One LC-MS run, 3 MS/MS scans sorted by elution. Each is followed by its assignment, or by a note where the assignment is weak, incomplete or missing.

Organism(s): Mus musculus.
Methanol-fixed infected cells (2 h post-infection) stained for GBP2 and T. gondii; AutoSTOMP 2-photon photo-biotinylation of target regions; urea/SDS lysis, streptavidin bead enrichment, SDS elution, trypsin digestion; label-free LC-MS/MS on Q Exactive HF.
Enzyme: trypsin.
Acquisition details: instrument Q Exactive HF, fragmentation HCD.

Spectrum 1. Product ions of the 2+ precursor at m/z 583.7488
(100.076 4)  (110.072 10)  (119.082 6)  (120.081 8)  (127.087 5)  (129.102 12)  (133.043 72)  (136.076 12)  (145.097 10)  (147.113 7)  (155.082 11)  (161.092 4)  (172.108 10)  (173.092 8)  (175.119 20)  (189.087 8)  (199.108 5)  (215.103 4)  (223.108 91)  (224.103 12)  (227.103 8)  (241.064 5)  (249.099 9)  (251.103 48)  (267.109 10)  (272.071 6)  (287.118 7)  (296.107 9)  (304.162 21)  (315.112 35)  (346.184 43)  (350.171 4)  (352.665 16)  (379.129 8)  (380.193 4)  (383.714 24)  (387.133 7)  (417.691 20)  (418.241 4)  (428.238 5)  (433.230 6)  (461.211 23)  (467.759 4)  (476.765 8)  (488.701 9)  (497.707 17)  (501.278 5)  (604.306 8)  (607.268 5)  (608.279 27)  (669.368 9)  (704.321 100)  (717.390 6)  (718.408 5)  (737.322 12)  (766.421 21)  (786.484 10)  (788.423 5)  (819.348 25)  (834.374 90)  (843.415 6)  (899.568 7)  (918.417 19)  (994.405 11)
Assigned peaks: y1+ 175.119, y3+ 346.184, y4+ 461.211, y5+ 608.279, y6+ 737.322, y7+ 834.374, y7++ 417.691, y8+ 994.405, y8++ 497.707, b2+ 173.092, y8-H2O++ 488.701, b2-H2O+ 155.082, b3-H2O+ 315.112, a2+ 145.097, C(cam)PE internal 387.133, F immonium 120.081, C(cam) immonium 133.043
Assignment: ATC(cam)PEFN(deam)GNR, probability 98%
Precursor error: +0.7 ppm

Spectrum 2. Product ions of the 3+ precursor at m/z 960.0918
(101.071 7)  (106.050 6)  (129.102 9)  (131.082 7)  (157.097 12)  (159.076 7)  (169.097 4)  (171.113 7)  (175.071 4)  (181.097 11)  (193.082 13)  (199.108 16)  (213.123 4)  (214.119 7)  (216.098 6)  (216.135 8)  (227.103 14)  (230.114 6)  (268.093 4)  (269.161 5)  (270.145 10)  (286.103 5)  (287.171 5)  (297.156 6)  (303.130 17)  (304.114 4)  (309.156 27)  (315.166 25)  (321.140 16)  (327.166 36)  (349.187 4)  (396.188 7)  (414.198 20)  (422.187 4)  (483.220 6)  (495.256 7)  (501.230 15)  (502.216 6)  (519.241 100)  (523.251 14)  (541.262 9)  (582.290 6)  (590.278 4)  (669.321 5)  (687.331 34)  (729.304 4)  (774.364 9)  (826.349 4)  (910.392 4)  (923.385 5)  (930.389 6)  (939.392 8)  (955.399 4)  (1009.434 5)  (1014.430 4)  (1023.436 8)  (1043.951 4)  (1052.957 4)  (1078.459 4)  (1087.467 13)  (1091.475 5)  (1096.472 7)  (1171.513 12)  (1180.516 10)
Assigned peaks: y1+ 106.050, y2+ 193.082, y3+ 321.140, y4+ 422.187, y5+ 519.241, y6+ 590.278, y7+ 687.331, y8+ 774.364, b2+ 157.097, b3+ 214.119, b4+ 315.166, b6+ 541.262, b22++ 1052.957, b23++ 1096.472, b25++ 1180.516, y2-H2O+ 175.071, y3-H2O+ 303.130, y3-NH3+ 304.114, y5-H2O+ 501.230, y5-NH3+ 502.216, y7-H2O+ 669.321, b4-H2O+ 297.156, b6-H2O+ 523.251, b22-H2O++ 1043.951, b25-H2O++ 1171.513, a2+ 129.102, a4+ 287.171, GT-CO internal 131.082, GT internal 159.076, PA internal 169.097, TP-CO internal 171.113, TP-H2O internal 181.097, TP internal 199.108, TN internal 216.098, PE internal 227.103, TQ internal 230.114, APT internal 270.145, PTQ-H2O internal 309.156, PTQ internal 327.166, PTQS internal 414.198, PAPTQ internal 495.256, PAPTQS internal 582.290, Q immonium 101.071
Assignment: GVGTPEPTNSAEEPEHAAN(deam)GSASPAPTQSS, probability 75% or GVGTPEPTN(deam)SAEEPEHAANGSASPAPTQSS, probability 15%

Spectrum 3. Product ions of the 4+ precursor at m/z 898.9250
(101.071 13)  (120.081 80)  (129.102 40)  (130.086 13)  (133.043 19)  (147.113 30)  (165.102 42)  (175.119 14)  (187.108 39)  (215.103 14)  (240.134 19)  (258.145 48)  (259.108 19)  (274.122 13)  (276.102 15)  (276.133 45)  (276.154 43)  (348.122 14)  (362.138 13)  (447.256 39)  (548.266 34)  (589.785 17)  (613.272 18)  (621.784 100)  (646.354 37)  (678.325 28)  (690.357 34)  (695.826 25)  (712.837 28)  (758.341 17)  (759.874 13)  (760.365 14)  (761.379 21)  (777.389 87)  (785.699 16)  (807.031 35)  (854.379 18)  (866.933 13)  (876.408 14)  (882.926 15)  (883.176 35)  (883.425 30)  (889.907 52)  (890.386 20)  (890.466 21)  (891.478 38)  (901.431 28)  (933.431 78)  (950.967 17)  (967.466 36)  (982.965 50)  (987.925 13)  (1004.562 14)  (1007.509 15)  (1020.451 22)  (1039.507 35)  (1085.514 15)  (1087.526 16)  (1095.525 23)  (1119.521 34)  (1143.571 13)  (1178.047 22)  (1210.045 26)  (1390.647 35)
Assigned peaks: y1+ 147.113, y2+ 276.154, y5+ 646.354, y6+ 761.379, y7+ 876.408, y9+ 1020.451, y13+ 1390.647, y13++ 695.826, y14++ 759.874, y17++ 933.431, y18++ 982.965, y19++ 1039.507, y20++ 1119.521, b2+ 215.103, b10++ 621.784, b11++ 678.325, b12++ 758.341, y1-H2O+ 129.102, y1-NH3+ 130.086, y2-H2O+ 258.145, y17-CH4SO++ 901.431, y18-CH4SO++ 950.967, y19-CH4SO++ 1007.509, y20-CH4SO++ 1087.526, b10-NH3++ 613.272, a2+ 187.108, precursor-CH4SO++++ 882.926, AM(ox)E internal 348.122, Q immonium 101.071, C(cam) immonium 133.043, precursor-CH4SO++++ isotope 883.176, precursor-CH4SO++++ 2nd isotope 883.425
Assignment: DVMQNHLLQM(diox)LC(cam)LVAM(ox)EKPATTGSDDVRDEK, probability 25% or DVM(diox)QNHLLQMLC(cam)LVAM(ox)EKPATTGSDDVRDEK, probability 15%